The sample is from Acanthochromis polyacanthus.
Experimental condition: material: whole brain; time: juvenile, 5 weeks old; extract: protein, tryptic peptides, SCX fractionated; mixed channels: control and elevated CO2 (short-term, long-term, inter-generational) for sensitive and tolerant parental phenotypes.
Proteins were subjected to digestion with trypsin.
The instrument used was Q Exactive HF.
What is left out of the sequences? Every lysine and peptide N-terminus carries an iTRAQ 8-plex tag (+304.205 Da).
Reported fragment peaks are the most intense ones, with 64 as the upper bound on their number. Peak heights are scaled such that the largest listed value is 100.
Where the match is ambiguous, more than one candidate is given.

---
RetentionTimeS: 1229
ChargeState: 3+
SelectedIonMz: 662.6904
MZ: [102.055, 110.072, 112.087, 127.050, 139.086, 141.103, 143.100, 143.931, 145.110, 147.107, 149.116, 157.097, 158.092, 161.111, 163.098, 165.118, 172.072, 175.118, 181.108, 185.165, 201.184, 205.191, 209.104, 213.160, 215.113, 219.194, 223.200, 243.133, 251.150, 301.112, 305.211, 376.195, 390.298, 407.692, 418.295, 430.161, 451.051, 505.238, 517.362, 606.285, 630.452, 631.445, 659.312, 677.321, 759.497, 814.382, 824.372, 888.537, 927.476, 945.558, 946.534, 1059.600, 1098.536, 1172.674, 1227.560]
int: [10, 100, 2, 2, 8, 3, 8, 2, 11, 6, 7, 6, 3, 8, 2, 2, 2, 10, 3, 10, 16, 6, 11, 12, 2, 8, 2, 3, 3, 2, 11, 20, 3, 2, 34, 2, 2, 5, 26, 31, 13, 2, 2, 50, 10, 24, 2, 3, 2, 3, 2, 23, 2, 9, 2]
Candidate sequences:
* IVLEEGNLHATEGSGR, near certain
Formula: C77[13C]7H140N25[15N]O29
Calculated mass: 1985.0485 Da
Backbone bonds with an ion: 13 of 15
Observed mass: 1985.049 Da
Residues the ladder does not order: G13-G15
Ion assignments: 175.118 y1; 376.195 y4; 505.238 y5; 606.285 y6; 677.321 y7; 814.382 y8; 407.692 y8++; 927.476 y9; 1098.536 y11; 1227.560 y12; 418.295 b1; 517.362 b2; 630.452 b3; 759.497 b4; 888.537 b5; 945.558 b6; 1059.600 b7; 1172.674 b8; 158.092 y1-NH3; 215.113 y2-NH3; 659.312 y7-H2O; 390.298 a1; 172.072 internal-GN; 181.108 internal-HA-CO; 185.165 internal-VL-CO; 209.104 internal-HA; 213.160 internal-VL; 243.133 internal-LE; 251.150 internal-LH; 301.112 internal-EGN; 430.161 internal-EEGN; 102.055 immonium E; 110.072 immonium H; 112.087 immonium R-NH3; 305.211 tag ion